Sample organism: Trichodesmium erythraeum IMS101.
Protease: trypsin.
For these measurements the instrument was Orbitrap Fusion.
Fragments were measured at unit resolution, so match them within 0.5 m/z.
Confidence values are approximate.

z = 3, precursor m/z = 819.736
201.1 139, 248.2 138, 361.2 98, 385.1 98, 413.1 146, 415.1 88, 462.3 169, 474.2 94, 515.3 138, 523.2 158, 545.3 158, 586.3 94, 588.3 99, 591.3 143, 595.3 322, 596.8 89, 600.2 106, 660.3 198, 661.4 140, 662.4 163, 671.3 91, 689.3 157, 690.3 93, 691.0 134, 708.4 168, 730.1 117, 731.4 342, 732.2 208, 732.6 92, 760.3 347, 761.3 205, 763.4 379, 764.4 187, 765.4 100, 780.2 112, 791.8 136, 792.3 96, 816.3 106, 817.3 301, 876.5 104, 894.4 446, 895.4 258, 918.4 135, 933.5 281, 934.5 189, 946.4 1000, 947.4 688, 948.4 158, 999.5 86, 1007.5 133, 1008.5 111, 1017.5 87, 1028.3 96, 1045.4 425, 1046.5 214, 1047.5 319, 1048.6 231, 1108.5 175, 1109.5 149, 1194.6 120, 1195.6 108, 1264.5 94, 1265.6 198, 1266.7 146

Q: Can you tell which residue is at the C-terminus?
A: Lysine (K).

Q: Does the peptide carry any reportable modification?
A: Yes. Mods: oxidation on M12.

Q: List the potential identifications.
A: {"RGETASSAGEVM[+15.9949]AFNGITAETLTK": "99%"}

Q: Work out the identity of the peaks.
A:
248.2 y2+
361.2 y3+
462.3 y4+
591.3 y5+
662.4 y6+
763.4 y7+
876.5 y8+
933.5 y9+
1047.5 y10+
1194.6 y11+
1265.6 y12+
1007.5 y20++
515.3 b5+
689.3 b7+
760.3 b8+
817.3 b9+
946.4 b10+
1045.4 b11+
523.2 b11++
596.8 b12++
791.8 b16++
671.3 b7-H2O+
918.4 a10+
761.3 b8+ M+1
764.4 y7+ M+1
934.5 y9+ M+1
947.4 b10+ M+1
1046.5 b11+ M+1
1048.6 y10+ M+1
1195.6 y11+ M+1
1266.7 y12+ M+1

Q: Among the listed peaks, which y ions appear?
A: y2, y3, y4, y5, y6, y7, y8, y9, y10, y11, y12 and y20.